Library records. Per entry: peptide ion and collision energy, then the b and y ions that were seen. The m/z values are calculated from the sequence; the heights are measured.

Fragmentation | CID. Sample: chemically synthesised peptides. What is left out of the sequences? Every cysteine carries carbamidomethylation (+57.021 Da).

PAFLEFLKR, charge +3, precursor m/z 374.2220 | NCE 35
169.10(9) = b2
175.12(3) = y1
208.65(1) = y3(2+)
282.19(32) = y4(2+)
303.21(9) = y2
316.17(3) = b3
346.71(3) = y5(2+)
403.25(12) = y6(2+)
416.30(9) = y3
429.25(3) = b4
476.78(100) = y7(2+)
512.30(92) = y8(2+)
558.29(8) = b5
563.37(9) = y4
692.41(9) = y5
705.36(3) = b6
805.49(3) = y6

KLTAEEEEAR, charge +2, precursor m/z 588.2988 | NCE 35
175.12(3) = y1
242.19(12) = b2
246.16(36) = y2
343.23(5) = b3
375.20(8) = y3
414.27(4) = b4
504.24(14) = y4
524.25(5) = y9(2+)
543.31(10) = b5
633.28(20) = y5
672.36(6) = b6
762.33(25) = y6
801.40(5) = b7
833.36(31) = y7
930.44(44) = b8
934.41(100) = y8
1001.48(4) = b9
1047.50(55) = y9

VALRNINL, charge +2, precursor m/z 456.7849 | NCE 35
132.10(2) = y1
171.11(15) = b2
246.14(35) = y2
284.20(3) = b3
334.22(3) = b6(2+)
359.23(3) = y3
371.73(4) = y6(2+)
391.24(100) = b7(2+)
407.25(5) = y7(2+)
440.30(12) = b4
473.27(3) = y4
554.34(7) = b5
629.37(11) = y5
667.42(79) = b6
742.46(43) = y6
781.47(28) = b7
813.49(6) = y7

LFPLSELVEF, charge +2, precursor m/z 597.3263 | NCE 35
261.16(4) = b2
295.13(23) = y2
358.21(2) = b3
394.20(11) = y3
471.30(15) = b4
507.28(84) = y4
558.33(13) = b5
636.32(12) = y5
687.37(100) = b6
723.36(19) = y6
800.46(20) = b7
899.52(55) = b8
933.49(6) = y8
1028.57(42) = b9

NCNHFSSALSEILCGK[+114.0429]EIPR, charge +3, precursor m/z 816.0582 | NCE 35
257.65(1) = y4(2+)
272.17(27) = y2
275.08(2) = b2
337.13(2) = b5(2+)
378.72(2) = y5(2+)
385.26(15) = y3
389.12(4) = b3
407.23(3) = y6(2+)
424.16(2) = b7(2+)
459.68(3) = b8(2+)
487.25(14) = y7(2+)
514.30(16) = y4
516.22(6) = b9(2+)
526.18(3) = b4
543.79(15) = y8(2+)
559.74(7) = b10(2+)
600.33(8) = y9(2+)
624.26(25) = b11(2+)
673.25(6) = b5
680.80(14) = b12(2+)
708.37(6) = y11(2+)
737.34(13) = b13(2+)
756.44(17) = y5
760.28(11) = b6
764.91(5) = y12(2+)
800.43(15) = y13(2+)
843.95(2) = y14(2+)
845.87(5) = b15(2+)
847.32(5) = b7
887.46(7) = y15(2+)
918.35(12) = b8
966.94(11) = b16(2+)
973.49(58) = y7
1029.53(11) = y17(2+)
1031.44(38) = b9
1086.57(48) = y8
1088.00(100) = b18(2+)
1118.47(6) = b10
1136.53(12) = b19(2+)
1166.56(1) = y19(2+)
1199.66(5) = y9
1247.51(12) = b11
1328.70(3) = y10
1360.59(17) = b12
1415.73(2) = y11
1473.68(9) = b13
1633.71(3) = b14

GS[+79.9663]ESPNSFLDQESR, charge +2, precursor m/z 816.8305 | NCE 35
262.15(14) = y2
354.07(2) = b3
391.19(16) = y3
441.10(8) = b4
447.72(2) = y7(2+)
519.25(47) = y4
538.15(1) = b5
548.26(1) = y9(2+)
596.78(77) = y10(2+)
634.28(80) = y5
640.30(35) = y11(2+)
652.20(16) = b6
704.82(21) = y12(2+)
739.23(23) = b7
747.36(75) = y6
788.32(51) = y13(2+)
886.30(4) = b8
894.43(29) = y7
981.46(28) = y8
999.38(7) = b9
1095.51(9) = y9
1114.41(10) = b10
1192.56(100) = y10
1242.47(4) = b11
1279.59(16) = y11
1371.51(6) = b12

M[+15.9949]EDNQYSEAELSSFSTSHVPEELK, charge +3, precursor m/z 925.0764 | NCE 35
277.09(5) = b2
357.71(1) = y6(2+)
389.24(3) = y3
392.11(3) = b3
426.23(2) = y7(2+)
469.75(3) = y8(2+)
506.16(5) = b4
518.28(1) = y4
563.79(3) = y10(2+)
615.33(33) = y5
634.21(9) = b5
680.84(12) = y12(2+)
714.40(7) = y6
724.36(19) = y13(2+)
780.90(21) = y14(2+)
797.28(10) = b6
845.42(17) = y15(2+)
851.46(13) = y7
880.94(35) = y16(2+)
884.31(11) = b7
938.49(13) = y8
945.46(23) = y17(2+)
988.98(87) = y18(2+)
1013.35(6) = b8
1030.41(6) = b18(2+)
1039.54(6) = y9
1070.51(100) = y19(2+)
1079.95(11) = b19(2+)
1084.39(2) = b9
1128.47(2) = b20(2+)
1134.54(26) = y20(2+)
1191.56(46) = y21(2+)
1213.43(25) = b10
1249.07(84) = y22(2+)
1257.52(7) = b22(2+)
1273.64(3) = y11
1314.06(9) = b23(2+)
1326.52(2) = b11
1360.67(4) = y12
1413.55(2) = b12
1447.71(5) = y13
1560.79(3) = y14
1734.68(1) = b15

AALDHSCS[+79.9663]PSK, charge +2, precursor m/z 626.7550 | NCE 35
234.14(8) = y2
254.63(2) = b5(2+)
256.17(7) = b3
298.15(2) = b6(2+)
331.20(90) = y3
371.19(22) = b4
373.13(3) = y6(2+)
441.66(43) = y7(2+)
461.66(6) = b8(2+)
498.20(25) = y4
499.18(55) = y8(2+)
508.25(33) = b5
510.19(4) = b9(2+)
553.70(15) = b10(2+)
555.72(100) = y9(2+)
591.24(31) = y10(2+)
595.28(72) = b6
658.23(19) = y5
745.26(58) = y6
755.31(23) = b7
882.32(70) = y7
922.31(7) = b8
997.34(32) = y8
1019.37(2) = b9
1106.40(10) = b10
1110.43(8) = y9

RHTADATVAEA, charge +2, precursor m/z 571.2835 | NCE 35
219.10(2) = y2
290.13(4) = y3
377.19(2) = b7(2+)
389.20(1) = y4
426.72(9) = b8(2+)
462.24(27) = b9(2+)
466.25(2) = b4
490.25(1) = y5
526.76(100) = b10(2+)
561.29(1) = y6
581.28(2) = b5
652.32(3) = b6
753.36(5) = b7
852.43(21) = b8
923.47(15) = b9

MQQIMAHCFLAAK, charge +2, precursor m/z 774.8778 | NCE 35
260.11(12) = b2
289.19(8) = y3
388.16(31) = b3
402.27(8) = y4
423.72(3) = y7(2+)
500.71(3) = b8(2+)
501.25(16) = b4
524.76(2) = y9(2+)
549.34(9) = y5
574.25(9) = b9(2+)
581.30(5) = y10(2+)
630.79(5) = b10(2+)
632.29(8) = b5
645.33(39) = y11(2+)
666.31(3) = b11(2+)
701.83(8) = b12(2+)
703.33(12) = b6
709.37(39) = y6
840.39(11) = b7
846.43(55) = y7
917.47(61) = y8
1000.42(6) = b8
1048.51(100) = y9
1147.48(19) = b9
1161.59(38) = y10
1260.57(27) = b10
1289.65(33) = y11
1331.61(22) = b11
1402.64(20) = b12